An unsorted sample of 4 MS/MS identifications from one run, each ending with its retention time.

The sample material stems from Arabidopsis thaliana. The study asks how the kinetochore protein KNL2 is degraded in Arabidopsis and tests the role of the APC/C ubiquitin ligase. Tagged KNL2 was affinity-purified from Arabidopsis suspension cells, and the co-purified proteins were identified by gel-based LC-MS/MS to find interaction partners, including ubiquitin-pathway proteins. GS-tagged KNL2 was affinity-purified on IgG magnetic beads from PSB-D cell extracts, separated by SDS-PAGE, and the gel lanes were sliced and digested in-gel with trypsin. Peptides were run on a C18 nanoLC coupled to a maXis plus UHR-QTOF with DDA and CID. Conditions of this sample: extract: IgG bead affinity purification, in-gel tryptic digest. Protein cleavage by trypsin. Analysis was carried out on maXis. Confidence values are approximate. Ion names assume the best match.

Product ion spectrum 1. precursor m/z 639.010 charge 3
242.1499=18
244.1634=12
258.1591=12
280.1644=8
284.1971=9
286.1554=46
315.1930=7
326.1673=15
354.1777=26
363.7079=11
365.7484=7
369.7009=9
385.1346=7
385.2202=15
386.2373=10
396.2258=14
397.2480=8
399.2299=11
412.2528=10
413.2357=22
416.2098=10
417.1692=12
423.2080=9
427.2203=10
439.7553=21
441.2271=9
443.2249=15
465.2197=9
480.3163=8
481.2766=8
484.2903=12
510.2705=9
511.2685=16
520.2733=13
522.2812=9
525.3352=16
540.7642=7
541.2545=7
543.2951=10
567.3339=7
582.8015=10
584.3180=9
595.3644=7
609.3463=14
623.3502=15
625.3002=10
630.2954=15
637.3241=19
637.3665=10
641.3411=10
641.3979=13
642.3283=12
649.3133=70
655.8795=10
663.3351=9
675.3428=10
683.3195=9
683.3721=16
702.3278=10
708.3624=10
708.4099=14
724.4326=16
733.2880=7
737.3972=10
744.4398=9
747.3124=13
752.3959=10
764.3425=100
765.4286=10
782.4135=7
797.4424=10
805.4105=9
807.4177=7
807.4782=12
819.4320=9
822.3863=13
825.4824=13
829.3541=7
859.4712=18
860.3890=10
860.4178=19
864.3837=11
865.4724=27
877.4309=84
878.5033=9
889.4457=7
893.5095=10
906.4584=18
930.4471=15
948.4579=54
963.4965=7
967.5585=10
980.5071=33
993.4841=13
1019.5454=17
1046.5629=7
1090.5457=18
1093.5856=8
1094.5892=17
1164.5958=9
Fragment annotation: 520.2733 -> y5 | 649.3133 -> y6 +E | 764.3425 -> y7 +D | 877.4309 -> y8 +L | 948.4579 -> y9 +A | 1090.5457 -> y11 +AA | 752.3959 -> y16 2+ | 284.1971 -> b3 +GII | 412.2528 -> b4 +Q | 525.3352 -> b5 +L | 724.4326 -> b8 +GAA | 825.4824 -> b9 +T | 967.5585 -> b11 +AA | 416.2098 -> y4-NH3 | 747.3124 -> y7-NH3 | 860.3890 -> y8-NH3 | 930.4471 -> y9-H2O | 807.4177 -> y17-H2O 2+ | 807.4782 -> b9-H2O | 878.5033 -> b10-H2O | 242.1499 -> int LGA
Suggested sequence: GIIQLGAATAAALDESQSAK
Reliability: 99%
Probable co-eluting peptide: LALDLEIATYR, charge 2, m/z 639.36; its peaks: 510.2705 -> y4 | 623.3502 -> y5 | 865.4724 -> y7 | 980.5071 -> y8 | 1093.5856 -> y9
Recorded at 55.9 min

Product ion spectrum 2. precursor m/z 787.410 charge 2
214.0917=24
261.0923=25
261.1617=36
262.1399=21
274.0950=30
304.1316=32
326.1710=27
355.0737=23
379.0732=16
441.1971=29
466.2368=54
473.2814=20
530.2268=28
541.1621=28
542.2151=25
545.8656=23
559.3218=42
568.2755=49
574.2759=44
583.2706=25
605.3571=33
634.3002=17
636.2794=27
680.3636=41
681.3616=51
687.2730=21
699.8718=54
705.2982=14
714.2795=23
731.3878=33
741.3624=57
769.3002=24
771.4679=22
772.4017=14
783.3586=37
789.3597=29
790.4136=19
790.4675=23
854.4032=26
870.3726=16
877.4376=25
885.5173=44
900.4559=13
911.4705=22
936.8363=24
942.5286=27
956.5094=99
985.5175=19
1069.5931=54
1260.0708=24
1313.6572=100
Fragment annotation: 262.1399 -> y2 +DK | 466.2368 -> y4 +GF | 680.3636 -> y6 +IT | 956.5094 -> y8 +YL | 1069.5931 -> y9 +L | 1313.6572 -> y11 +DE | 261.1617 -> b2 +FL
Suggested sequence: FLDELYLITGFDK
Reliability: 99%
Recorded at 76.0 min

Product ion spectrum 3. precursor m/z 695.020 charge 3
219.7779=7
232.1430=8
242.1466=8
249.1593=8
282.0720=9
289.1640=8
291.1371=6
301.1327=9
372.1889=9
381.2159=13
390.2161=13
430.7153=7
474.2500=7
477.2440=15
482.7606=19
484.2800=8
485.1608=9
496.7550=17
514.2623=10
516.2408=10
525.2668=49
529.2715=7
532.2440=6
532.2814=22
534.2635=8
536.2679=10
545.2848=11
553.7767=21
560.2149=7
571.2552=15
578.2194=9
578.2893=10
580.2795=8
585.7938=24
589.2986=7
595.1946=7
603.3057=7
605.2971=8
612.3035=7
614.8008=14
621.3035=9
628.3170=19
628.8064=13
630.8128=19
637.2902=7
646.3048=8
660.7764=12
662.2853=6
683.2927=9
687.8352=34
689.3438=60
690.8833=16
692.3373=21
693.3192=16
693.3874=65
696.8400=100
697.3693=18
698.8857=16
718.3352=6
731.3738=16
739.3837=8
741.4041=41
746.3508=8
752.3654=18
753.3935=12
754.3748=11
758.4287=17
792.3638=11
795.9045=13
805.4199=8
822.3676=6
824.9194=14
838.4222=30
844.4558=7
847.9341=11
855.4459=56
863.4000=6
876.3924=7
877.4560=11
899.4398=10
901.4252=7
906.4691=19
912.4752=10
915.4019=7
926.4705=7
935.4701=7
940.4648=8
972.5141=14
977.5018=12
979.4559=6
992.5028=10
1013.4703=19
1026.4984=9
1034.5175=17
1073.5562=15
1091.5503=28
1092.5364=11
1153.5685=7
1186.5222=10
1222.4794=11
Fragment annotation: 390.2161 -> y3 +WGK | 477.2440 -> y4 +S | 578.2893 -> y5 +T | 805.4199 -> y7 +NI | 906.4691 -> y8 +T | 977.5018 -> y9 +A | 1034.5175 -> y10 +G | 1091.5503 -> y11 +G | 614.8008 -> y12 2+ +H | 935.4701 -> y17 2+ | 628.3170 -> b5 | 741.4041 -> b6 +L | 855.4459 -> b7 +N | 992.5028 -> b8 +H | 496.7550 -> b8 2+ | 525.2668 -> b9 2+ +G | 553.7767 -> b10 2+ +G | 589.2986 -> b11 2+ +A | 696.8400 -> b13 2+ +TN | 753.3935 -> b14 2+ +I | 940.4648 -> b17 2+ +TSW | 926.4705 -> y17-H2O 2+ | 838.4222 -> b7-NH3 | 630.8128 -> b12-H2O 2+ | 687.8352 -> b13-H2O 2+ | 689.3438 -> precursor-NH3 3+
Suggested sequence: GRDWILNHGGATNITSWGK
Reliability: 99%
Probable co-eluting peptide: ELATQIQDEALR, charge 2, m/z 693.86; its peaks: 603.3057 -> y5 | 844.4558 -> y7 | 899.4398 -> b8 | 972.5141 -> y8 | 1073.5562 -> y9
Recorded at 40.3 min

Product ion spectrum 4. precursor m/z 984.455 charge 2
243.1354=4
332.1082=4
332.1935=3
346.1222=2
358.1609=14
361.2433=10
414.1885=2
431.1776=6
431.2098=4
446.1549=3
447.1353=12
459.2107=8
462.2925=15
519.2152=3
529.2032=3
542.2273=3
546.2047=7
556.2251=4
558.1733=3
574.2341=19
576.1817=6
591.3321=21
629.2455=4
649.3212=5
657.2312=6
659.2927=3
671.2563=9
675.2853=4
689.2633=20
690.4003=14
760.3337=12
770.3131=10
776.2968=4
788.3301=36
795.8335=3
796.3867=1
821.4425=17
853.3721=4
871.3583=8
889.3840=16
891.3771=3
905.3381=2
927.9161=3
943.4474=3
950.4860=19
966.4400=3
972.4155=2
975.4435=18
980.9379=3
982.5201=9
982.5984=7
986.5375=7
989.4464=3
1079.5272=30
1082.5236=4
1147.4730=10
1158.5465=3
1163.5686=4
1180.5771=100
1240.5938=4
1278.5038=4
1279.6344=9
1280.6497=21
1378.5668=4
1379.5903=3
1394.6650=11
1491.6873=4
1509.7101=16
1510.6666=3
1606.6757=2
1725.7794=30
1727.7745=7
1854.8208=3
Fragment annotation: 361.2433 -> y3 +TLK | 462.2925 -> y4 +T | 591.3321 -> y5 +E | 690.4003 -> y6 +V | 821.4425 -> y7 +M | 950.4860 -> y8 +E | 1079.5272 -> y9 +E | 1180.5771 -> y10 +T | 1279.6344 -> y11 +V | 1394.6650 -> y12 +D | 1509.7101 -> y13 +D | 1725.7794 -> y15 +DT | 1854.8208 -> y16 +E | 927.9161 -> y16 2+ | 243.1354 -> b2 +IE | 358.1609 -> b3 +D | 459.2107 -> b4 +T | 574.2341 -> b5 +D | 689.2633 -> b6 +D | 788.3301 -> b7 +V | 889.3840 -> b8 +T | 1147.4730 -> b10 +EE | 1278.5038 -> b11 +M | 1163.5686 -> y10-NH3 | 1491.6873 -> y13-H2O | 556.2251 -> b5-H2O | 671.2563 -> b6-H2O | 770.3131 -> b7-H2O | 871.3583 -> b8-H2O | 760.3337 -> a7 | 975.4435 -> precursor-H2O 2+ | 332.1082 -> int DTD | 346.1222 -> int EDT | 431.1776 -> int TDDV | 447.1353 -> int DTDD
Suggested sequence: IEDTDDVTEEMVETTLK
Reliability: 99%
Recorded at 57.6 min